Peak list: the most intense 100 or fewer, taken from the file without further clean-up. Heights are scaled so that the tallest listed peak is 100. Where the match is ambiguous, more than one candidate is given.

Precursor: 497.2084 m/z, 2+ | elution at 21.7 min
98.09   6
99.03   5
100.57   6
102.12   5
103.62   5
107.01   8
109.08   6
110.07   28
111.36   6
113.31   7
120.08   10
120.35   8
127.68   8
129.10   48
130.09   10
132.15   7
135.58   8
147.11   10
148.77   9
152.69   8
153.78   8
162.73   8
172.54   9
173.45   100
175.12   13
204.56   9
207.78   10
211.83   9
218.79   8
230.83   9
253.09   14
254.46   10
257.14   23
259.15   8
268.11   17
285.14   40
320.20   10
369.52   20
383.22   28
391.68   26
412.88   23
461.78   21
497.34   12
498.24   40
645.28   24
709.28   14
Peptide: FHNGDEM(+15.99)K
Match probability: 90%
Modifications: oxidation on M7
Matched intensity: 29%
Backbone bonds with an ion: 2 of 7
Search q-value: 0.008
Precursor neutral mass: 992.402 Da
Stretches of unproven order: F1-H2, N3-M7
Peak assignments:
  110.07 imm. H
  120.08 imm. F
  129.10 y(1)-H2O
  130.09 y(1)-NH3
  147.11 y(1)
  257.14 a(2)
  285.14 b(2)
  645.28 y(6)-CH4SO
  709.28 y(6)

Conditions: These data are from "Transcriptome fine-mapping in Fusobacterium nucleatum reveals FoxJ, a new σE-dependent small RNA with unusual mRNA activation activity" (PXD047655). The sample was sourced from Fusobacterium nucleatum subsp. nucleatum ATCC 23726. Conditions of this sample: strain: ATCC 23726; material: cells; genome: NZ_CP028109.1. The proteins had been digested by trypsin. Fragmentation by HCD; spectra measured on Orbitrap Fusion.